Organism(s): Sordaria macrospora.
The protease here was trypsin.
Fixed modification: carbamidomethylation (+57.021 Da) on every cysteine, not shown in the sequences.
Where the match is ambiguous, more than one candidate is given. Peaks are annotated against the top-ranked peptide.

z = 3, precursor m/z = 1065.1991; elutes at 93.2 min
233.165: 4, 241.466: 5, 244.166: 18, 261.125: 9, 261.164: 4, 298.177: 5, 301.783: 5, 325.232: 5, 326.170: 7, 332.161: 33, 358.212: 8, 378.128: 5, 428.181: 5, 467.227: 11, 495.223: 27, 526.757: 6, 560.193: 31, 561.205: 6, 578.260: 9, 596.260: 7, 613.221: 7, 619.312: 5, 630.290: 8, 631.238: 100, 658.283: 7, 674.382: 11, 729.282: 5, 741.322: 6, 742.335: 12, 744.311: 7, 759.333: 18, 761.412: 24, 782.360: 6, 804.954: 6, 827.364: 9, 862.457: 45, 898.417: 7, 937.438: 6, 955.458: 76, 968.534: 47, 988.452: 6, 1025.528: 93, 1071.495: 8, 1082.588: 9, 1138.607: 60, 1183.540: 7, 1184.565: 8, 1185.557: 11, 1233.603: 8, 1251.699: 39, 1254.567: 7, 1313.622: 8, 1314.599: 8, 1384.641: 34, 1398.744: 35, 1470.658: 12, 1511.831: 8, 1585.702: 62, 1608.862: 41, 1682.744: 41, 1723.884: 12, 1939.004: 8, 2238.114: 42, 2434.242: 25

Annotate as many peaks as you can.
244.166: y2
261.125: b2
298.177: internal-TPV
326.170: internal-DPL
332.161: b3
358.212: internal-PLF
428.181: internal-YYT
467.227: a4
495.223: b4
630.290: a5
631.238: internal-PMASED
658.283: b5
674.382: y7
741.322: b6-H2O
759.333: b6
761.412: y8
804.954: y15^2
862.457: y9
937.438: b8-H2O
955.458: b8
1025.528: y10
1138.607: y11
1183.540: b10
1251.699: y12
1254.567: b11
1398.744: y13
1470.658: b13
1511.831: y14
1585.702: b14
1682.744: b15

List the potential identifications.
YPAYYTPVPMASEDPLFLLYTSGSTGKPK
Confidence: confident, 98%
Runners-up: none in contention

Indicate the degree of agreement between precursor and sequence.
The calculated value is m/z 1065.1983, and the resulting error is +0.8 ppm.

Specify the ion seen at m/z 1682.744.
At m/z 1682.744 the ion is b15, which denotes the first 15 residues (YPAYYTPVPMASEDP), charge 1+.

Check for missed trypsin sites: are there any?
There are none.